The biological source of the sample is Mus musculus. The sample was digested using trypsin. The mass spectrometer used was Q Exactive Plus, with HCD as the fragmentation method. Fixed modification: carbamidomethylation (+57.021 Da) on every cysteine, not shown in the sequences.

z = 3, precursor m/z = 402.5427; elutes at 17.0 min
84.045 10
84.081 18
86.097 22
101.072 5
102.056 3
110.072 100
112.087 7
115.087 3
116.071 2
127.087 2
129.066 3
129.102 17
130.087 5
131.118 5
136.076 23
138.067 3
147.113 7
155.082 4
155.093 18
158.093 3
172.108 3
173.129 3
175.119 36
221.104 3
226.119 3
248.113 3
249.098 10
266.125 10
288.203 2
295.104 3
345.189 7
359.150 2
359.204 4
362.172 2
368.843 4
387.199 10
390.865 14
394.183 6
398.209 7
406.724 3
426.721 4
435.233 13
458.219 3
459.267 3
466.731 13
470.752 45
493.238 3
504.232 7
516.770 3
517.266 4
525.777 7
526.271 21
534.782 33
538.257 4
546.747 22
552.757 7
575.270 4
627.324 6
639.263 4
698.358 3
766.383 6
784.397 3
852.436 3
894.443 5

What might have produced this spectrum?
HQAGPATRPDR
Posterior probability: 99%

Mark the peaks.
84.045: Imm-Q-NH3; 101.072: Imm-Q; 110.072: Imm-H; 112.087: Imm-R-NH3; 127.087: internal-GP-CO; 129.066: internal-AG; 155.082: internal-GP; 158.093: y1-NH3; 175.119: y1; 226.119: internal-AGP; 248.113: b2-H2O; 249.098: b2-NH3; 266.125: b2; 387.199: y3; 394.183: b4; 398.209: y7-NH3++; 406.724: y7++; 426.721: y8-NH3++; 435.233: y8++; 470.752: y9++; 525.777: y10-H2O++; 526.271: y4-NH3; 534.782: y10++; 627.324: y5-NH3; 698.358: y6-NH3; 852.436: y8-NH3

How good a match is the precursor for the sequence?
By calculation the m/z is 402.5426, which means an error of +0.1 ppm.

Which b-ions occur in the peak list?
b2 and b4.

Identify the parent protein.
Protein shisa-7 (Shisa7, Q8C3Q5), residues 235 to 245.